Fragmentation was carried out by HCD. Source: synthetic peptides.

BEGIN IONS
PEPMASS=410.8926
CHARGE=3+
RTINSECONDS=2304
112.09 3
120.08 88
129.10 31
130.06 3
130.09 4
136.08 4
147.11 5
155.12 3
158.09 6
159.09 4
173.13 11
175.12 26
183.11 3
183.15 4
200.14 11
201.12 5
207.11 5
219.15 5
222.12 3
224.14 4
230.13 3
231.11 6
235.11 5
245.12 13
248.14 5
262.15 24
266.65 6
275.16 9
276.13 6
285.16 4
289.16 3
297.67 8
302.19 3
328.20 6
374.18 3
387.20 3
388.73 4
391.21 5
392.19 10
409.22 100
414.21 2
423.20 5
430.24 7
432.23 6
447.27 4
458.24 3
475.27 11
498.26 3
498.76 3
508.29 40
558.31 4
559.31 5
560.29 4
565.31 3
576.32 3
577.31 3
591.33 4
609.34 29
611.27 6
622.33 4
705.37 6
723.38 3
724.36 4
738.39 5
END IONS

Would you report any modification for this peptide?
Modifications to report: none.

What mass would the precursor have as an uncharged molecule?
Subtract 1.00728 from the m/z and multiply the result by 3: 1229.656 Da.

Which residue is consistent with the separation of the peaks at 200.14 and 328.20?
Gap 128.06: glutamine (Q), residue mass 128.06.

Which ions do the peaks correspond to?
175.12 → y1 +R
262.15 → y2 +S
409.22 → y3 +F
508.29 → y4 +V
609.34 → y5 +T
200.14 → b2 +AK
328.20 → b3 +Q
475.27 → b4 +F
622.33 → b5 +F
723.38 → b6 +T
158.09 → y1-NH3
245.12 → y2-NH3
391.21 → y3-H2O
392.19 → y3-NH3
591.33 → y5-H2O
738.39 → y6-H2O
183.11 → b2-NH3
458.24 → b4-NH3
705.37 → b6-H2O
447.27 → a4
173.13 → int. TV-CO
201.12 → int. TV
207.11 → int. FS-CO
235.11 → int. FS
248.14 → int. QF-CO
276.13 → int. QF
423.20 → int. QFF
112.09 → imm R-NH3
120.08 → imm F

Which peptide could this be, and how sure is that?
AKQFFTVFSR
Est. probability: 98%
Competing matches: none

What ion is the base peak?
The m/z 409.22 peak is y3, meaning the last 3 residues (FSR), charge 1+.

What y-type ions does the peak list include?
y1, y2, y3, y4 and y5.

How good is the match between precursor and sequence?
Theoretical m/z = 410.8925, thus error = +0.2 ppm.

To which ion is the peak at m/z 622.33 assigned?
The ion at m/z 622.33 is b5, corresponding to the first 5 residues (AKQFF), charge 1+.